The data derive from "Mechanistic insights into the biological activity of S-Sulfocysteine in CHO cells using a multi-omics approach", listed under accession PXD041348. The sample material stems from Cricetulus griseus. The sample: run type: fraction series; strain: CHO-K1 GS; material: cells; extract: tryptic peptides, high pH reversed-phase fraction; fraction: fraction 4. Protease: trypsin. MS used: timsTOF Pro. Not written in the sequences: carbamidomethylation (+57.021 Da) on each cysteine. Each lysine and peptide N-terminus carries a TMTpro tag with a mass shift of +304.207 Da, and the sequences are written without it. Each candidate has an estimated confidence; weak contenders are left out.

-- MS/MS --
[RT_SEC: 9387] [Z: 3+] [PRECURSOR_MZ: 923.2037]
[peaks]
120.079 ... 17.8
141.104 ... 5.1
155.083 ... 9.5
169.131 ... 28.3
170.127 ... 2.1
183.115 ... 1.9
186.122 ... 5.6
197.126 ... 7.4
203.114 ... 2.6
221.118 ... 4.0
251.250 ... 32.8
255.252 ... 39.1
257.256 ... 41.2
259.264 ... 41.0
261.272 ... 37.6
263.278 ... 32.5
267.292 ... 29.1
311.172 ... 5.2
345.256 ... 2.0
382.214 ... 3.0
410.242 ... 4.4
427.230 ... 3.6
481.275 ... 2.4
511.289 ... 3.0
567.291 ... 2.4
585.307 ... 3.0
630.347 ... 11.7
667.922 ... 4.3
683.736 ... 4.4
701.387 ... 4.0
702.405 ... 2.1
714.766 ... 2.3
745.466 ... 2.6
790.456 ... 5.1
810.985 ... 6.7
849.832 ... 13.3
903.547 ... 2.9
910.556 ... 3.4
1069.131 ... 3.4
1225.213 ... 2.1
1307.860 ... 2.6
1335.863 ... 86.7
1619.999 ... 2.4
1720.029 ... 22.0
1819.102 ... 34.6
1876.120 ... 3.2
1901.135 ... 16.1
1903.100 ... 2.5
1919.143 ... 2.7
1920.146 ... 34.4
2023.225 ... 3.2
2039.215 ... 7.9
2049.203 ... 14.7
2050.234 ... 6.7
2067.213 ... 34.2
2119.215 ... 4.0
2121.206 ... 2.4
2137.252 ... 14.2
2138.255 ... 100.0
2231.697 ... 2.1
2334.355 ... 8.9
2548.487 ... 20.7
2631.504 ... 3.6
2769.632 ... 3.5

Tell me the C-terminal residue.
Threonine, T.

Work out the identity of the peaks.
120.079: immonium F | 155.083: int. PG | 311.172: int. PVN | 410.242: int. PVNV | 511.289: int. PVNVT | 585.307: int. PGMVVT | 630.347: y6 | 701.387: y7 | 745.466: b9++ | 790.456: b5 | 810.985: b10++ | 903.547: b6 | 1307.860: a7 | 1335.863: b7 | 1720.029: b11 | 1819.102: b12 | 1903.100: b13-NH3 | 1920.146: b13 | 2039.215: a14 | 2049.203: b14-H2O | 2067.213: b14 | 2121.206: b15-NH3 | 2138.255: b15 | 2334.355: b17 | 2631.504: b20-NH3

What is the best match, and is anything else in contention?
VETGVLKPGMVVTFAPVNVTT 0.99